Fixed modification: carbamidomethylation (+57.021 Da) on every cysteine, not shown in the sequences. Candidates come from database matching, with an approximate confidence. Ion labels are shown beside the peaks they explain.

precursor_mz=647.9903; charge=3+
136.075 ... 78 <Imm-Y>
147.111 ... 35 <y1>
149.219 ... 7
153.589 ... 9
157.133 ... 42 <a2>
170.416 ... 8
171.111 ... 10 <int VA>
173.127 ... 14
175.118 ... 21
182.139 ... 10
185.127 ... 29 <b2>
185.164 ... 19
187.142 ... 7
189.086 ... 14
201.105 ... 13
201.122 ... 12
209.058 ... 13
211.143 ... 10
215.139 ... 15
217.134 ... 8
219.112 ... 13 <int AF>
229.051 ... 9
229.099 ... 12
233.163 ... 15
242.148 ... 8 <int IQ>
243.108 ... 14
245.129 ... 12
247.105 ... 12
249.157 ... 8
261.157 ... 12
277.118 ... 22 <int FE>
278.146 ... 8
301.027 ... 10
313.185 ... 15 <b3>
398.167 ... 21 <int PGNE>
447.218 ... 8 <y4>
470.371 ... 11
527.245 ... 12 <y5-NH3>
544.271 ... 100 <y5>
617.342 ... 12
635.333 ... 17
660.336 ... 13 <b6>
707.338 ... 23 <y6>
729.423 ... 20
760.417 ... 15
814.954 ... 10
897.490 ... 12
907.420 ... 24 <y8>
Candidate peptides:
#1 AIQAFEYLVAEYPGNEK	confident
Modified residues: none; Bond coverage: 8 of 16; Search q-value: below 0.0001; Measured neutral mass: 1940.949 Da; Order taken from the database: A1-I2, A4-E6, Y7-V9, A10-E11, G14-E16

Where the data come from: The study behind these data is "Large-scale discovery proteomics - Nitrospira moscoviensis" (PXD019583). Species of origin: Nitrospira moscoviensis. Recorded for this sample: run type: fraction series; strain: M-1; genome: NZ_CP011801.1; material: cells; medium: NOB mineral salts medium with nitrite; setting: membrane bioreactor, steady state; extract: soluble protein fraction, high pH reversed-phase fractionated; fraction: high pH fraction 8. Enzymatic digestion was performed using trypsin. Source instrument: Q Exactive.